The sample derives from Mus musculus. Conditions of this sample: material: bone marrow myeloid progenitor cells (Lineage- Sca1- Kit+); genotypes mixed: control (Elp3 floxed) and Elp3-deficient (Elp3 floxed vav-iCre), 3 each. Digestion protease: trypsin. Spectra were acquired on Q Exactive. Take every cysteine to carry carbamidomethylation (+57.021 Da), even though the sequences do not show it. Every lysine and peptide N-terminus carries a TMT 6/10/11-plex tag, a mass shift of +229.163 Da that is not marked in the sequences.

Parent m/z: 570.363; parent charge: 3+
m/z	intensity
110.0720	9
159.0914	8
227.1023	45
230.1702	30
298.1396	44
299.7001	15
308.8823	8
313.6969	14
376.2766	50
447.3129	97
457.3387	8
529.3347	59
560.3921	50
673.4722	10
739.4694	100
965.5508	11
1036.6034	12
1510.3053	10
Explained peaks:
m/z 376.2766: y1 +K
m/z 447.3129: y2 +A
m/z 560.3921: y3 +L
m/z 673.4722: y4 +L
m/z 529.3347: b2 +LW
m/z 739.4694: b4 +PL
m/z 965.5508: b6 +PE
m/z 1036.6034: b7 +A
m/z 227.1023: internal-PE
m/z 298.1396: internal-PEA
m/z 159.0914: Imm-W
m/z 230.1702: tag ion
Peptide matches:
1. LWPLPEALLAK [99%]
Mods: only the fixed ones; Molecular formula: C78[13C]8H139N15[15N]2O18; Theoretical neutral mass: 1708.0693 Da; Explained intensity: 89%; Backbone bonds with an ion: 7 of 10; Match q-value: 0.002; Protein match: Transducin beta-like protein 3 (Tbl3, Q8C4J7); Measured neutral mass: 1708.067 Da; Residues whose order the peaks leave open: L1-W2, P3-L4, P5-E6